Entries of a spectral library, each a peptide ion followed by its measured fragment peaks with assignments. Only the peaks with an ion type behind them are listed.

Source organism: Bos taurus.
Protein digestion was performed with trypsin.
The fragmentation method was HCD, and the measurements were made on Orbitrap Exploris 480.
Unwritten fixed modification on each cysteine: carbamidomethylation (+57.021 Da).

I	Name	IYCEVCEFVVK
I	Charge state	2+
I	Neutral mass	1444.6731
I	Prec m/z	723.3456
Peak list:
[120.081, 20] [imm F]; [129.102, 19] [y1-H2O]; [130.086, 11] [y1-NH3]; [133.043, 39] [imm C(cam)]; [136.075, 100] [imm Y];
[147.113, 23] [y1]; [246.181, 15] [y2]; [249.159, 65] [a2]; [262.085, 11] [internal-CE-CO]; [277.154, 17] [b2];
[290.080, 27] [internal-CE]; [324.101, 9] [internal-YC]; [389.148, 21] [internal-CEV]; [437.149, 18] [internal-CEF]; [453.143, 8] [internal-YCE];
[492.318, 11] [y4]; [536.216, 15] [internal-VCEF]; [781.391, 28] [y6]; [880.459, 27] [y7]; [1009.501, 26] [y8];
[1169.532, 34] [y9]; [1332.593, 8] [y10]
END
Conf.: confident, 99%

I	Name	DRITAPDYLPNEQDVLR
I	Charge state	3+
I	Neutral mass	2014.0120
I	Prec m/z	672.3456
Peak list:
[136.076, 71] [imm Y]; [175.119, 18] [y1]; [212.103, 13] [internal-PN]; [244.093, 7] [internal-NE]; [387.271, 8] [y3];
[477.238, 8] [y8-NH3^2]; [485.751, 27] [y8^2]; [502.297, 7] [y4]; [557.305, 13] [b5]; [630.362, 9] [y5];
[759.399, 14] [y6]; [769.384, 92] [b7]; [873.441, 22] [y7]; [932.447, 55] [b8]; [953.467, 10] [y8-NH3];
[970.495, 100] [y8]; [1017.536, 24] [a9]; [1045.531, 22] [b9]
END
Conf.: confident, 99%

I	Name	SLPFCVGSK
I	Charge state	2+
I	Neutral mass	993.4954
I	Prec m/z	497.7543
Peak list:
[120.081, 75] [imm F]; [129.102, 56] [y1-H2O]; [130.086, 18] [y1-NH3]; [147.113, 26] [y1]; [173.128, 100] [a2];
[201.123, 22] [b2]; [291.166, 12] [y3]; [390.234, 13] [y4]; [397.696, 56] [y7^2]; [405.159, 17] [internal-PFC];
[550.263, 34] [y5]; [697.334, 51] [y6]; [794.386, 52] [y7]
END
Conf.: confident, 99%

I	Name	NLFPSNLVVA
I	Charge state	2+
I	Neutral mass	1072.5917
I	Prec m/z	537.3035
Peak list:
[120.081, 100] [imm F]; [171.113, 21] [y2-H2O]; [189.123, 97] [y2]; [200.139, 84] [a2]; [228.134, 49] [b2];
[281.124, 22] [internal-PSN-H2O]; [299.135, 64] [internal-PSN]; [375.203, 63] [b3]; [412.219, 77] [internal-PSNL]; [511.288, 32] [internal-PSNLV];
[559.289, 22] [b5]; [655.320, 23] [b6-H2O]; [673.330, 28] [b6]; [769.391, 20] [b7-NH3]; [786.416, 34] [b7]
END
Conf.: confident, 99%